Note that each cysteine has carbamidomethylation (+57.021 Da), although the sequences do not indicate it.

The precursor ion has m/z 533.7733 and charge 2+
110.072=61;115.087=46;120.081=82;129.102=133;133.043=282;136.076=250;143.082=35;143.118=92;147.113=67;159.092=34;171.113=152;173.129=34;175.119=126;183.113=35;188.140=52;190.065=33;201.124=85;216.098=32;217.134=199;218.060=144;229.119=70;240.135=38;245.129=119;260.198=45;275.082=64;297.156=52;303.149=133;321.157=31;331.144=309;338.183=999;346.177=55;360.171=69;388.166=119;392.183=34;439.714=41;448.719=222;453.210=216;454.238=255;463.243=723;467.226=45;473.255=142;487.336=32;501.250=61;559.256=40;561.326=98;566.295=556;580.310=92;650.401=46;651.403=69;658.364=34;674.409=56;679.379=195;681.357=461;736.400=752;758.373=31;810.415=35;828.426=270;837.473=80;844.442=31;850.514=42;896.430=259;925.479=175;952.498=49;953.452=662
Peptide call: LGCGILDYR
Posterior probability: 99%
Other contenders: none close
Elemental formula: C46H75N13O14S | Monoisotopic mass: 1065.5277 Da | Error: +4.1 ppm | Matched intensity: 62% | Bond coverage: 8 of 8 | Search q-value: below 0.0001 | Precursor neutral mass: 1065.532 Da
Explained peaks: 338.183 (y2), 736.400 (y6), 953.452 (y8), 566.295 (y4), 331.144 (b3), 133.043 (immonium C(cam)), 896.430 (y7), 136.076 (immonium Y), 448.719 (y7++), 453.210 (y3), 679.379 (y5), 171.113 (b2), 218.060 (int(GC)), 473.255 (a5), 303.149 (a3), 175.119 (y1), 388.166 (b4), 143.118 (a2), 201.124 (int(LD-CO)), 229.119 (int(LD)), 360.171 (a4), 275.082 (int(GCG)), 501.250 (b5), 439.714 (y7-H2O++), 392.183 (int(LDY)), 190.065 (int(GC-CO)), 321.157 (y2-NH3)
Probably co-isolated: AAPFTLEYR, charge 2, m/z 534.28; its peaks: 143.082 (b2), 240.135 (b3), 467.226 (y3), 580.310 (y4), 681.357 (y5), 828.426 (y6), 925.479 (y7)

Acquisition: Species: Cricetulus griseus. The sample: strain: CHO-K1GS (non-antibody producing); material: cell pellet; medium: CD FortiCHO with 4 mM L-glutamine; treatment: cycloheximide before harvest; dose: 100 µg/ml for 5 min; time: 96 h (exponential phase). Proteolytic enzyme: trypsin. Acquisition: HCD on Orbitrap Eclipse.